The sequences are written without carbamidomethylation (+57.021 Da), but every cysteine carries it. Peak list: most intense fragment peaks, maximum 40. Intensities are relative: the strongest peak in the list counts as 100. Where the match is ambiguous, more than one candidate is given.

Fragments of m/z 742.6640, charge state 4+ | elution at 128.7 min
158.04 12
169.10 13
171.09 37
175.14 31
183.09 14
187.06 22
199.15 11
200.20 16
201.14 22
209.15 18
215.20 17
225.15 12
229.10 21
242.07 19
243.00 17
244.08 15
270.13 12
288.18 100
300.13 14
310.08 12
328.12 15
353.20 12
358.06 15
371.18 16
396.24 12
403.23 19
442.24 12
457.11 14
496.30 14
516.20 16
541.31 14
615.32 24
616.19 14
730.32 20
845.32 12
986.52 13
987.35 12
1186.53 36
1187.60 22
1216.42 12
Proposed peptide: AKLTLNGDTAVELDVLKGTLGQDVIDIR
Assignment confidence: 90%
Close rivals: none
Molecular formula: C129H223N35O44; Bond coverage: 8 of 27; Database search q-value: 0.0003; Protein match: Citrate synthase (gltA, P0ABH7); Residues: 6-33; Protein's organism: Escherichia coli; Neutral mass: 2966.627 Da
Fragment assignments:
158.04: y1-NH3
175.14: y1
183.09: b2-NH3
200.20: b2
270.13: y2-H2O
288.18: y2
396.24: b4-H2O
403.23: y3
516.20: y4
615.32: y5
730.32: y6
1186.53: y11
1187.60: y11 13C

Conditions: The sample material stems from Escherichia coli. Experimental condition: material: cells. Proteins were proteolysed with trypsin. Data were collected on Orbitrap Fusion Lumos. MS2 resolution: low (0.5 m/z tolerance).